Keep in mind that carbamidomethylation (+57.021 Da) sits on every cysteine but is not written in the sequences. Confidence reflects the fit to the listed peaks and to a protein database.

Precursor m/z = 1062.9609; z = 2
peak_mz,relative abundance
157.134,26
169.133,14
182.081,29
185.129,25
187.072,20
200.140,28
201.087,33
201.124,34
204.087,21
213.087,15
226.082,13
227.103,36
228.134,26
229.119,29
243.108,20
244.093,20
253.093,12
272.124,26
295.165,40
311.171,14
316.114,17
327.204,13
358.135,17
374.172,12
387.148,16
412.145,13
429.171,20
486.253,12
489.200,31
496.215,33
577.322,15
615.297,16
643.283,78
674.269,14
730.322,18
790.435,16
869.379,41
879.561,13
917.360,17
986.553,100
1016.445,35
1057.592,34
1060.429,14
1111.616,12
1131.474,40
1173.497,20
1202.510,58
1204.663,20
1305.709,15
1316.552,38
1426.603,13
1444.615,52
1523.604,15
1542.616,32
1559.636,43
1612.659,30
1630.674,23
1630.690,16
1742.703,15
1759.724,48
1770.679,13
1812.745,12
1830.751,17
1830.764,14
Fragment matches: y1 +Y 182.081; y2 +L 295.165; b5 496.215; b6 +F 643.283; b8 +PE 869.379; b9 +F 1016.445; b10 +D 1131.474; b11 +A 1202.510; b12 +N 1316.552; b13 +Q 1444.615; b14 +D 1559.636; b15 +A 1630.674; b16 +E 1759.724; b17 +A 1830.751; b13-H2O 1426.603; b14-NH3 1542.616; b15-H2O 1612.659; b16-NH3 1742.703; b17-H2O 1812.745; int. AL-CO 157.134; int. AL 185.129; int. DA 187.072; int. AE 201.087; int. PE 227.103; int. NQ 243.108; int. QD 244.093; int. HD 253.093; int. AEA 272.124; int. DAE 316.114; int. NQD 358.135; int. FPE 374.172; int. DAEA 387.148; int. DANQ 429.171; int. DFPE 489.200
Best hit: GSVHDFPEFDANQDAEALY (0.99)
Modifications: none
Molecular formula: C94H129N23O34
Theoretical neutral mass: 2123.9072 Da
Precursor mass error: +0.0 ppm
Explained intensity: 62%
Bond coverage: 13 of 18
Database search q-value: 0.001
Precursor neutral mass: 2123.907 Da
Order taken from the database: G1-D5, P7-E8

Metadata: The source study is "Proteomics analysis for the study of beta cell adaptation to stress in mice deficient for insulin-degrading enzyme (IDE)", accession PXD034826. Organism of origin: Mus musculus. Conditions of this sample: strain: NOD; material: pancreatic islets. Protease: trypsin. MS/MS acquired on timsTOF. Note that fragments of known charge are reported as if singly charged.